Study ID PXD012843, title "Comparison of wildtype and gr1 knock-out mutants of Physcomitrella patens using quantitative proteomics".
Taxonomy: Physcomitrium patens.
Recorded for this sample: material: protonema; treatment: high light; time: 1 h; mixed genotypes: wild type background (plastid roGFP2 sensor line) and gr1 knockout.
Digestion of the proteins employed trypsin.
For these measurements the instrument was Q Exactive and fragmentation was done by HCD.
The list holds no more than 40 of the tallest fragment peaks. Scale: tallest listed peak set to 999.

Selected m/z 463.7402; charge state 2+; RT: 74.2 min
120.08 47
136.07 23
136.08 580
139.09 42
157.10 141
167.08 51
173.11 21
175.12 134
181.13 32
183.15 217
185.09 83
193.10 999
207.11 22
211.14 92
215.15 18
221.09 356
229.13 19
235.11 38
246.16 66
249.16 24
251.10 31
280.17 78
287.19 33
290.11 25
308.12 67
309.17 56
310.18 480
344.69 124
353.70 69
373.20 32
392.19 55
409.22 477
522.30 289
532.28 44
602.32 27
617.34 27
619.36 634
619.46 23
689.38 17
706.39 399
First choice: GYSPIYAR
Est. probability: 99%
Modifications: none; Chemical formula: C43H63N11O12; Monoisotopic mass: 925.4658 Da; Share of listed intensity explained: 91%; Bonds covered: 6 of 7; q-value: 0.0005; Order not shown by the fragments: G1-Y2
Annotated peaks: 136.08 -> Imm-Y, 157.10 -> int(SP-CO), 167.08 -> int(SP-H2O), 175.12 -> y1, 183.15 -> int(PI-CO), 185.09 -> int(SP), 193.10 -> a2, 207.11 -> int(YA-CO), 211.14 -> int(PI), 221.09 -> b2, 229.13 -> y2-NH3, 235.11 -> int(YA), 246.16 -> y2, 251.10 -> int(YS), 290.11 -> b3-H2O, 308.12 -> b3, 310.18 -> y5 2+, 344.69 -> y6-H2O 2+, 353.70 -> y6 2+, 392.19 -> y3-NH3, 409.22 -> y3, 522.30 -> y4, 619.36 -> y5, 706.39 -> y6